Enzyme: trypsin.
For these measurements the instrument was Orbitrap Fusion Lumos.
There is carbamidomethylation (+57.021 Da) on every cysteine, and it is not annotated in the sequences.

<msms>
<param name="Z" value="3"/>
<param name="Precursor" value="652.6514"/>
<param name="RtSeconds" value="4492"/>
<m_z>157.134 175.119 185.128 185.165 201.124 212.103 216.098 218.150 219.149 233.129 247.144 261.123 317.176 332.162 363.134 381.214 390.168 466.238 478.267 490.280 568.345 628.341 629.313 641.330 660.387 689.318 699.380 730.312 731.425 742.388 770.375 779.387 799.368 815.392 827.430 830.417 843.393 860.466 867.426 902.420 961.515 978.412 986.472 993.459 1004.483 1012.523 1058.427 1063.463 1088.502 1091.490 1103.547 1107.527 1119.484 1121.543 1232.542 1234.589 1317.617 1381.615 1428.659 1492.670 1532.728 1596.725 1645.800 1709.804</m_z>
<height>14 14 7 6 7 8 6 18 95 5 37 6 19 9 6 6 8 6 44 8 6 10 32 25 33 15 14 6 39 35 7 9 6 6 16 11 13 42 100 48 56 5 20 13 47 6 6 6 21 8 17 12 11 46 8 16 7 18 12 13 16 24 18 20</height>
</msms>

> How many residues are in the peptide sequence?
Residue count: 16.

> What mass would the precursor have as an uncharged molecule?
1954.932 Da, calculated as (m/z − 1.00728) × 3.

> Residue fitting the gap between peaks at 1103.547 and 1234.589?
That is a gap of 131.042, so it matches methionine (M) (residue mass 131.040).

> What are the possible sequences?
- FVLSQM(ox)MVHPEYPYAK | probable
- FVLSQMM(ox)VHPEYPYAK | unlikely

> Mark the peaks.
| m/z | ion |
|---|---|
| 201.124 | y2-NH3+ |
| 216.098 | int(SQ) |
| 218.150 | y2+ |
| 219.149 | a2+ |
| 233.129 | int(YP-CO) |
| 247.144 | b2+ |
| 261.123 | int(YP) |
| 332.162 | int(PYA) |
| 363.134 | int(SQM(ox)) |
| 381.214 | y3+ |
| 390.168 | int(PEY) |
| 478.267 | y4+ |
| 641.330 | y5+ |
| 770.375 | y6+ |
| 867.426 | y7+ |
| 986.472 | y8-H2O+ |
| 1004.483 | y8+ |
| 1103.547 | y9+ |
| 1234.589 | y10+ |
| 1381.615 | y11+ |
| 1492.670 | y12-NH3+ |
| 1532.728 | y13-CH4SO+ |
| 1596.725 | y13+ |
| 1645.800 | y14-CH4SO+ |
| 1709.804 | y14+ |

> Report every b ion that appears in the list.
b2.

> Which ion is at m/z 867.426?
The identity of the m/z 867.426 peak is y7+: the last 7 residues (PEYPYAK), charge 1+.

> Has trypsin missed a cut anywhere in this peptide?
Count: 0.